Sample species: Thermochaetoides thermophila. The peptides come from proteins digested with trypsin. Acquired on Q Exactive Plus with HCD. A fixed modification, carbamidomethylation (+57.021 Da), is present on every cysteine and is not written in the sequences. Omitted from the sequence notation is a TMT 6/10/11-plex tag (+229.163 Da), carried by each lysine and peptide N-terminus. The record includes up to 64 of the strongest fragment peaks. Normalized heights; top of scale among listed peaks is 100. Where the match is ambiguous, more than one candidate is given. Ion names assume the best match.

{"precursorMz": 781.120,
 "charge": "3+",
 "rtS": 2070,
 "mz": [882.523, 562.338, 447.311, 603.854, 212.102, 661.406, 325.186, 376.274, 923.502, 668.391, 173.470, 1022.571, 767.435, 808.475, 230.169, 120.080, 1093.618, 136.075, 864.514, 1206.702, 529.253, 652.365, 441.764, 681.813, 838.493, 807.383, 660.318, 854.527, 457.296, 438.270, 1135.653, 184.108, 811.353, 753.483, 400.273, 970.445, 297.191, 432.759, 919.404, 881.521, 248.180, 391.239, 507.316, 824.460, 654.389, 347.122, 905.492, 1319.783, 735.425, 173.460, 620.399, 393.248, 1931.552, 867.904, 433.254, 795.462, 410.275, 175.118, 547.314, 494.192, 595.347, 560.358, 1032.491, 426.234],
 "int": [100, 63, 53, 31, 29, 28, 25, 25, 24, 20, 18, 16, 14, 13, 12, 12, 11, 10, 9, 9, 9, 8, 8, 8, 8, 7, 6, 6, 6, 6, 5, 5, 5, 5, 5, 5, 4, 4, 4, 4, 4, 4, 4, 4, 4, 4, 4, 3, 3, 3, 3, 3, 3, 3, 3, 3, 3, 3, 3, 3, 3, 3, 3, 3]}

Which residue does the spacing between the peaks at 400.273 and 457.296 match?
The interval measures 57.023 and matches glycine (G), residue mass 57.021.

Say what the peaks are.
{"376.274": "y1", "447.311": "y2", "562.338": "y3", "661.406": "y4", "808.475": "y5", "923.502": "y6", "1022.571": "y7", "1135.653": "y8", "400.273": "b2", "457.296": "b3", "668.391": "b5", "882.523": "b7", "1093.618": "b9", "1206.702": "b10", "1319.783": "b11", "905.492": "y6-H2O", "864.514": "b7-H2O", "854.527": "a7", "184.108": "int(PN-CO)", "212.102": "int(PN)", "325.186": "int(PNL)", "426.234": "int(PNLT)", "438.270": "int(PNLL)", "652.365": "int(PNLLVD)", "120.080": "imm F", "230.169": "cleaved tag"}

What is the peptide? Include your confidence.
GLGPNLTPNLLVDFVN(deam)AK - 99%

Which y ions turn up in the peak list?
y1, y2, y3, y4, y5, y6, y7 and y8.

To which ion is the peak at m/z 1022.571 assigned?
The m/z 1022.571 peak is y7, meaning the last 7 residues (VDFVNAK), charge 1+.

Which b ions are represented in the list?
b2, b3, b5, b7, b9, b10 and b11.